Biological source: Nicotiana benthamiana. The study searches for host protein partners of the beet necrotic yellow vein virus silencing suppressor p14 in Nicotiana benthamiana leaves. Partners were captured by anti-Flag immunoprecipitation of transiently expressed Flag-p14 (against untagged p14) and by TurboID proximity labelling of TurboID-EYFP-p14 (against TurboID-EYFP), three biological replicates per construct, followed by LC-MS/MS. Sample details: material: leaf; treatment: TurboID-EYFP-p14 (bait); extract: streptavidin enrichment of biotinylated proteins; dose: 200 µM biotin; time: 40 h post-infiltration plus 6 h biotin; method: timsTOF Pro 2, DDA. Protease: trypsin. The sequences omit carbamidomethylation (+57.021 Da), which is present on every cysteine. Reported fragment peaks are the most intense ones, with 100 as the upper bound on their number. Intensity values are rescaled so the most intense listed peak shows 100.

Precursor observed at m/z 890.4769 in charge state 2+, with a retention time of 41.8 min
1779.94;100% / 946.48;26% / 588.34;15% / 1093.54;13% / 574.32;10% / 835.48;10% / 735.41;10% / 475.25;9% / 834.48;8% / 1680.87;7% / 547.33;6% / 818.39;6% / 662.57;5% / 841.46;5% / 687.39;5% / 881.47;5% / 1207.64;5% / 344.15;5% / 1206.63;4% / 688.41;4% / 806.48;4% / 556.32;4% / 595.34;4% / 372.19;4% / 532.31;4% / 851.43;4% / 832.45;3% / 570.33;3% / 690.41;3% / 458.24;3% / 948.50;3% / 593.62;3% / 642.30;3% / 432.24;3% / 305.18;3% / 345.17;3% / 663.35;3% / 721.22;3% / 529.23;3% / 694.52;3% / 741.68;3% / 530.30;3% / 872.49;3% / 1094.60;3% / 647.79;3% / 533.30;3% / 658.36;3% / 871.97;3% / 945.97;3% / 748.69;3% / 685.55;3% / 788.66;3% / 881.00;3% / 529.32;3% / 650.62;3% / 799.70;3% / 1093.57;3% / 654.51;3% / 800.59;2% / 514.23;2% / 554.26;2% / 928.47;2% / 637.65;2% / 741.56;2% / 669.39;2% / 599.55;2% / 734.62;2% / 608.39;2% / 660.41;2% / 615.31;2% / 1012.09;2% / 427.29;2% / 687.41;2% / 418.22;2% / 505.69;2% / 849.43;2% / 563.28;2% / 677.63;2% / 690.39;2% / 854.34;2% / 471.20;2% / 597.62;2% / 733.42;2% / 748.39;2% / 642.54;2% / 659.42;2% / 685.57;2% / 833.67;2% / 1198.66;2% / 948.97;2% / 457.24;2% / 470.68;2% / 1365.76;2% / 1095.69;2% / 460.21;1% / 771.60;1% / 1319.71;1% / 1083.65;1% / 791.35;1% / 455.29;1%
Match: VPYTLLFPTSEGGLTGK
Match probability: 99%
Molecular formula: C83H130N18O25
Calculated monoisotopic mass: 1778.9455 Da
Mass error: -3.5 ppm
Explained intensity: 53%
Backbone bonds with an ion: 9 of 16
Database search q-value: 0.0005
Peak annotations:
305.18 → y(3)
532.31 → y(6)
748.39 → y(8)
849.43 → y(9)
946.48 → y(10)
1093.54 → y(11)
1206.63 → y(12)
1319.71 → y(13)
1680.87 → y(16)
574.32 → b(5)
687.41 → b(6)
834.48 → b(7)
928.47 → y(10)-18
556.32 → b(5)-18
669.39 → b(6)-18
806.48 → a(7)
881.47 → parent-18^2
1779.94 → parent
475.25 → int. PYTL
588.34 → int. PYTLL
735.41 → int. PYTLLF
1207.64 → y(12) 13C